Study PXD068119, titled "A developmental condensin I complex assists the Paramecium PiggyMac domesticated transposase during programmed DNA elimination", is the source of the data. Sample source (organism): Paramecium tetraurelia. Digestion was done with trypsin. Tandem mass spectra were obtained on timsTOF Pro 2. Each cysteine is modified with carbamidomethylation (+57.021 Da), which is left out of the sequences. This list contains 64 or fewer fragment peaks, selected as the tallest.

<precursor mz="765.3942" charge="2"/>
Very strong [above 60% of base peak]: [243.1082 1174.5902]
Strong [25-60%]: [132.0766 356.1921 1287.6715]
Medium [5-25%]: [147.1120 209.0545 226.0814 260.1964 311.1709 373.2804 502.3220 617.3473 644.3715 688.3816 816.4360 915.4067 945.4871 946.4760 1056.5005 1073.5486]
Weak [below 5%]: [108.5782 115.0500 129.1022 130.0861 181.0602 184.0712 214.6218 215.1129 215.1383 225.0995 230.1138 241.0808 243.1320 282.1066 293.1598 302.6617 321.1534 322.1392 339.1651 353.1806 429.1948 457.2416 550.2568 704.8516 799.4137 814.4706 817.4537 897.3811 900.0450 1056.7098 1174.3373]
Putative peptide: NQITQEQADELIK
Match confidence: 0.99
Chemical formula: C64H108N18O25
Matched intensity: 76%
Backbone bonds with an ion: 11 of 12
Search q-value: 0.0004
Residues the ladder does not order: N1-Q2
Assignments: y1 at 147.1120; y2 at 260.1964; y3 at 373.2804; y4 at 502.3220; y5 at 617.3473; y6 at 688.3816; y7 at 816.4360; y8 at 945.4871; y9 at 1073.5486; y10 at 1174.5902; y11 at 1287.6715; b2 at 243.1082; b3 at 356.1921; b4 at 457.2416; y1-H2O at 129.1022; y1-NH3 at 130.0861; y7-NH3 at 799.4137; b2-H2O at 225.0995; b2-NH3 at 226.0814; b3-NH3 at 339.1651; a2 at 215.1129; int IT at 215.1383; int TQ at 230.1138; int EL at 243.1320; int ADEL at 429.1948